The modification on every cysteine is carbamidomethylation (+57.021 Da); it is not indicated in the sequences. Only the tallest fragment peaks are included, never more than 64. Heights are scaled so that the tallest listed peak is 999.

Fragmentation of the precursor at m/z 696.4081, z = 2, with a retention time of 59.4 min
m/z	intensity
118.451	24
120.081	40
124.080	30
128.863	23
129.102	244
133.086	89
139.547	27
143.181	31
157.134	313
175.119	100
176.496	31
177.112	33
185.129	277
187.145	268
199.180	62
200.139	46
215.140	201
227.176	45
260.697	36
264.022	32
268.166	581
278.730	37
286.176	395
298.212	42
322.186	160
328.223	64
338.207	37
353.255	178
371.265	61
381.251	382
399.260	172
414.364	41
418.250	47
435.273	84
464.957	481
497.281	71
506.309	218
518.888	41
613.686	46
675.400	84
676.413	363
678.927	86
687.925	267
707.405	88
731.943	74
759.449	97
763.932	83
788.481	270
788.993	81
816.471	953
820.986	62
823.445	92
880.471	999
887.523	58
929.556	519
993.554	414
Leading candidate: ALTLLGM(+15.99)GLALFR (0.99)
Mods: oxidation on M7
Chemical formula: C64H110N16O16S
Monoisotopic mass: 1390.8006 Da
Organism: Homo sapiens
Precursor neutral mass: 1390.802 Da
Order not shown by the fragments: A1-L2, G8-L9
Marked peaks: Imm-F at 120.081; a2 at 157.134; y1 at 175.119; b2 at 185.129; int LT-CO at 187.145; int LL-CO at 199.180; int LT at 215.140; int LL at 227.176; b3-H2O at 268.166; b3 at 286.176; int LAL at 298.212; y2 at 322.186; int LTL at 328.223; a4 at 371.265; b4-H2O at 381.251; b4 at 399.260; y3 at 435.273; y9++ at 497.281; y4 at 506.309; y6 at 676.413; y7-CH4SO at 759.449; y8-CH4SO at 816.471; y7 at 823.445; y8 at 880.471; y9-CH4SO at 929.556; y9 at 993.554

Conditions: The sample originates from Homo sapiens. Dissociation method: HCD.